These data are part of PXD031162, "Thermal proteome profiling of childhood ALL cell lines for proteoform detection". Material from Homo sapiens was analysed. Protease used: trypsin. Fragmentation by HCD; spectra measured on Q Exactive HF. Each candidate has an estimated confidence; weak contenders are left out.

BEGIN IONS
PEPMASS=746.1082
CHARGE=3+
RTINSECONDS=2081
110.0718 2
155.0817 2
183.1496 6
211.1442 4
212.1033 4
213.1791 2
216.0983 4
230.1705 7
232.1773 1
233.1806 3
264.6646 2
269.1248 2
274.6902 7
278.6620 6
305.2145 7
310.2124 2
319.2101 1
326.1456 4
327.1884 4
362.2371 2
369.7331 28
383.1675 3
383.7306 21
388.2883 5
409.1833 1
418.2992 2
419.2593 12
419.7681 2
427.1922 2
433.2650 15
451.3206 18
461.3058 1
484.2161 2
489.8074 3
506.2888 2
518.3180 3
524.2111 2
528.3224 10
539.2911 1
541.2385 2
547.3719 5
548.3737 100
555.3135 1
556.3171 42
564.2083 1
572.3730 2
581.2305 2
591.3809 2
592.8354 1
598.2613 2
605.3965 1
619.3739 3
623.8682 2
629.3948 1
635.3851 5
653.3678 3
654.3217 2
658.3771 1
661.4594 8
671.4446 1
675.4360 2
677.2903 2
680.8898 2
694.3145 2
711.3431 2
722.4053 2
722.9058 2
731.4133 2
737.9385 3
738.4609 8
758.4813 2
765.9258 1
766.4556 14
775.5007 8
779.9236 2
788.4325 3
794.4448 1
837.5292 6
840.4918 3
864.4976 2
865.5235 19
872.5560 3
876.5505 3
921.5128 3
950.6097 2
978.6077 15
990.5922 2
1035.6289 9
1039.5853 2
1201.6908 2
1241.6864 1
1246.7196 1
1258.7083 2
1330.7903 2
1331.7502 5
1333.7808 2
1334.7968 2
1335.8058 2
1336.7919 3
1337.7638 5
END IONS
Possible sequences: {"[TMTpro]-NHPIVLGPNNTNLPK[TMTpro]": "very high, 99%"}
PTMs: a TMTpro tag on the N-terminus and a TMTpro tag on K15
Chemical formula: C88[13C]14H168N24[15N]4O27
Precursor error: +1.9 ppm
Intensity explained: 75%
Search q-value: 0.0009
From protein: Importin-5 (IPO5, O00410)
Protein positions: 1023-1037
Species: Homo sapiens
Precursor neutral mass: 2235.303 Da
Specificity: one end was not made by the enzyme
Annotated peaks:
* 110.0718 = Imm-H
* 155.0817 = internal GP
* 183.1496 = internal PI-CO
* 211.1442 = internal PI
* 212.1033 = internal PN
* 216.0983 = internal NT
* 269.1248 = internal GPN
* 274.6902 = y2++
* 278.6620 = b2++
* 305.2145 = cleaved tag
* 310.2124 = internal PIV
* 326.1456 = internal PNN
* 327.1884 = b3++
* 383.1675 = internal GPNN
* 383.7306 = b4++
* 419.2593 = b1
* 427.1922 = internal PNNT
* 433.2650 = b5++
* 451.3206 = y1
* 489.8074 = b6++
* 518.3180 = b7++
* 528.3224 = a2
* 539.2911 = b2-NH3
* 541.2385 = internal PNNTN
* 548.3737 = y2
* 556.3171 = b2
* 592.8354 = y8-NH3++
* 623.8682 = b9++
* 653.3678 = b3
* 654.3217 = internal PNNTNL
* 661.4594 = y3
* 680.8898 = b10++
* 722.4053 = b11-H2O++
* 722.9058 = b11-H2O++ M+1
* 731.4133 = b11++
* 738.4609 = a4
* 758.4813 = y4-NH3
* 766.4556 = b4
* 775.5007 = y4
* 779.9236 = b12-NH3++
* 788.4325 = b12++
* 837.5292 = a5
* 865.5235 = b5
* 876.5505 = y5
* 950.6097 = a6
* 978.6077 = b6
* 990.5922 = y6
* 1035.6289 = b7
* 1201.6908 = y8
* 1241.6864 = y9-NH3
* 1246.7196 = b9
* 1258.7083 = y9